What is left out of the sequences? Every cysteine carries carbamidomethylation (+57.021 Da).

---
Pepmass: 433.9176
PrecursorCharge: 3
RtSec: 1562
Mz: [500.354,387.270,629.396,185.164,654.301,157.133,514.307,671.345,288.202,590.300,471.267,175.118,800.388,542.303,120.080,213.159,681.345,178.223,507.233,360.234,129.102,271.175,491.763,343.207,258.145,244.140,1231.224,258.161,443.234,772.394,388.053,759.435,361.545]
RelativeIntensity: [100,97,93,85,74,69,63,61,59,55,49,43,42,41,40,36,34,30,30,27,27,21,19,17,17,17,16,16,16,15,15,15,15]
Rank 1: SRVQAEELVLR - 0.99
Precursor error: +0.2 ppm
Matched intensity: 62%
Cleavages seen: 9 of 10
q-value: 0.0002
Measured neutral mass: 1298.731 Da
Order taken from the database: S1-R2
Peak annotations: y4 at 500.354; y3 at 387.270; y5 at 629.396; int. LV-CO at 185.164; a5 at 514.307; b6 at 671.345; y2 at 288.202; b4 at 471.267; y1 at 175.118; b7 at 800.388; b5 at 542.303; int. LV at 213.159; y2-NH3 at 271.175; b3 at 343.207; b2 at 244.140; a7 at 772.394

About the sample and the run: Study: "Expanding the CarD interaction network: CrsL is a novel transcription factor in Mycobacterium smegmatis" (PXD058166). The sample originates from Mycolicibacterium smegmatis. Recorded for this sample: material: cells; genotype: wild type (untagged); time: stationary phase (24 h); medium: Middlebrook 7H9 with 0.2% glycerol and 0.05% Tween 80; extract: anti-FLAG immunoprecipitation eluate. The peptides come from proteins digested with trypsin. The peptide ions were fragmented by HCD; the mass spectrometer was Orbitrap Fusion Lumos.